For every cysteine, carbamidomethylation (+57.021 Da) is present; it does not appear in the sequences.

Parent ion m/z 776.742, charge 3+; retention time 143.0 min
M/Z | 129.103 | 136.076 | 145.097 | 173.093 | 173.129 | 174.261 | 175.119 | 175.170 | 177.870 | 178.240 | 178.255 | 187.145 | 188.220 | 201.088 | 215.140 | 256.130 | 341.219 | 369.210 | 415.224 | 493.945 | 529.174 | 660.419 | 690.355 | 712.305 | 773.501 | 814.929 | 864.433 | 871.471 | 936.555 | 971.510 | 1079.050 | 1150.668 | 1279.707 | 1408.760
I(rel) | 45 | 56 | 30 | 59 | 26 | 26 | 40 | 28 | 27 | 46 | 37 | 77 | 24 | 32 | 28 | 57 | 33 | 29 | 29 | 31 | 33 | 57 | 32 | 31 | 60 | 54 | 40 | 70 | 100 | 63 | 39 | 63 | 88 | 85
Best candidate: TATIAELGYEEDVYIFRPLK, probability 99%
PTMs: none; Share of listed intensity explained: 67%; Backbone bonds with an ion: 10 of 19; Measured neutral mass: 2327.204 Da
Matched peaks:
ion	m/z
y5	660.42
y6	773.50
y7	936.56
y9	1150.67
y10	1279.71
y11	1408.76
y13²⁺	814.93
y14²⁺	871.47
y16²⁺	971.51
b2	173.09
y1-H2O	129.10
b3-H2O	256.13
b4-H2O	369.21
a2	145.10
int(TI-CO)	187.15
int(AE)	201.09
int(TI)	215.14
Imm-Y	136.08

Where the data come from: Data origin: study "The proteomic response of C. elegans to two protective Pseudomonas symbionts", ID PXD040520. Organism(s): Caenorhabditis elegans. Recorded for this sample: material: whole body; genotype: wild type; treatment: Pseudomonas lurida MYb11; time: 12 h post L4 (young adult); medium: peptone-free medium plates. Proteins were digested with trypsin. MS2 spectra: HCD, acquired on Orbitrap Fusion Lumos.